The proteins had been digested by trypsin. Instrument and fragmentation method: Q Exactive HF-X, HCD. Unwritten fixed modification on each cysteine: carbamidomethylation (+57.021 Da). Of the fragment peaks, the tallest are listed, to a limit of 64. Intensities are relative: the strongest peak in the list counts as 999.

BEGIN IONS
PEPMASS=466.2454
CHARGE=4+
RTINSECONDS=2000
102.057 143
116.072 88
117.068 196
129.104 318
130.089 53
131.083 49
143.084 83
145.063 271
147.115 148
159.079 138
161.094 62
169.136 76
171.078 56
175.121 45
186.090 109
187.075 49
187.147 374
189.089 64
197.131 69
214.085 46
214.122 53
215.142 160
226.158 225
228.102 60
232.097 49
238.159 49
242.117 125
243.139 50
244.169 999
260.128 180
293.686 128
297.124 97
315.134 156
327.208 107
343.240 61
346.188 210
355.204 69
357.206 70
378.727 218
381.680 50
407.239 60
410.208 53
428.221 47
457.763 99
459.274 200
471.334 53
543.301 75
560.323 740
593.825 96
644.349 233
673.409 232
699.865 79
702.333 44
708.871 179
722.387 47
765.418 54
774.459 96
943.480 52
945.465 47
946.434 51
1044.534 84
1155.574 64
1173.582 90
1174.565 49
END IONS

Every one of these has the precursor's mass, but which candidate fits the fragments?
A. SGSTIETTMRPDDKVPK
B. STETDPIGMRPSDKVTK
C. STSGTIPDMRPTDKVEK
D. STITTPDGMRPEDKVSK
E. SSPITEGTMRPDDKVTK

Option A. b and y ions that find a matching peak: 12 for A, 3 for B, 3 for C, 2 for D and 1 for E.

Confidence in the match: high, 99%
What each peak is: imm(E) 102.057 | a(2) 117.068 | y(1)-18 129.104 | y(1)-17 130.089 | b(2) 145.063 | y(1) 147.115 | b(3)-18 214.085 | y(2)-18 226.158 | b(3) 232.097 | y(2) 244.169 | y(5)(2+) 293.686 | b(4)-18 315.134 | y(3) 343.240 | b(5)-18 428.221 | y(4) 471.334 | y(9)(2+) 543.301 | y(10)(2+) 593.825 | y(11)(2+) 644.349 | y(12)-18(2+) 699.865 | y(12)(2+) 708.871 | y(13)(2+) 765.418
Probable second peptide in the scan: TGTITLGNR (2+, m/z 466.77): b(2) 159.079 | y(1) 175.121 | b(3) 260.128 | y(3) 346.188 | y(4) 459.274 | y(5) 560.323 | y(6) 673.409 | y(7) 774.459